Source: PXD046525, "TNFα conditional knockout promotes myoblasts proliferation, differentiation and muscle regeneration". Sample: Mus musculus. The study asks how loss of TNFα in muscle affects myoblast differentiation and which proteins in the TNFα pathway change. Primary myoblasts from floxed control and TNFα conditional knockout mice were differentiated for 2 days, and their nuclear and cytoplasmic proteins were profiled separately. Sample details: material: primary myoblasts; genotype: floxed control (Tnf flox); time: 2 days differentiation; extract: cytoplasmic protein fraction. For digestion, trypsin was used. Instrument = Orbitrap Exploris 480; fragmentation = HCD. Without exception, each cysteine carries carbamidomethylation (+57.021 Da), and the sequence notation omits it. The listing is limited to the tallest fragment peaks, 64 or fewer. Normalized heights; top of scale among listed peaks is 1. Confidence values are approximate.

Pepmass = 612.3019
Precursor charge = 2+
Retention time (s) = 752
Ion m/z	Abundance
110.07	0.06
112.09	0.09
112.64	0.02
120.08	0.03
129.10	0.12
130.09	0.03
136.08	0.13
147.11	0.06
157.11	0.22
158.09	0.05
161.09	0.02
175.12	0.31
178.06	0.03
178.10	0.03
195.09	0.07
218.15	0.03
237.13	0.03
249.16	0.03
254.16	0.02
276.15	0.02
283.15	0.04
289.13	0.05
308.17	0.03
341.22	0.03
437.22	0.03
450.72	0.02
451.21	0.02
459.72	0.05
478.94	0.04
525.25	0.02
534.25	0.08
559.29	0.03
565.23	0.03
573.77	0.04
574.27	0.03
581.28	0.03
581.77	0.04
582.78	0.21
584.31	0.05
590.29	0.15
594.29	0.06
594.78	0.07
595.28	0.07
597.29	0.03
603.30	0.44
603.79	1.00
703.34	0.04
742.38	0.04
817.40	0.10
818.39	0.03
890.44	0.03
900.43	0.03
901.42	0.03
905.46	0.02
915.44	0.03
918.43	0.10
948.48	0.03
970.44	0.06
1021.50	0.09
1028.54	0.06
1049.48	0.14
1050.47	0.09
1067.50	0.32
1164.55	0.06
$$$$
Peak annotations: y1 (175.12), y9 (970.44), y10 (1067.50), y10 2+ (534.25), b2 (254.16), b7 (703.34), b8 (817.40), b9 (918.43), b9 2+ (459.72), b10 (1049.48), b10 2+ (525.25), y1-H2O (157.11), y1-NH3 (158.09), y2-NH3 (289.13), y10-NH3 (1050.47), b2-NH3 (237.13), b6-H2O (584.31), b9-H2O (900.43), b9-NH3 (901.42), b9-H2O 2+ (450.72), b9-NH3 2+ (451.21), precursor-H2O 2+ (603.30), precursor-NH3 2+ (603.79), R-NH3 immonium (112.09), F immonium (120.08)
Interpretation: RPGSGFTNTMR, secure, 99%
PTMs: none | Calculated monoisotopic mass: 1222.5877 Da | Intensity explained: 63% | Backbone bonds with an ion: 6 of 10 | Protein: Pyruvate kinase PKM (Pkm, P52480) | Species: Mus musculus | Measured neutral mass: 1222.589 Da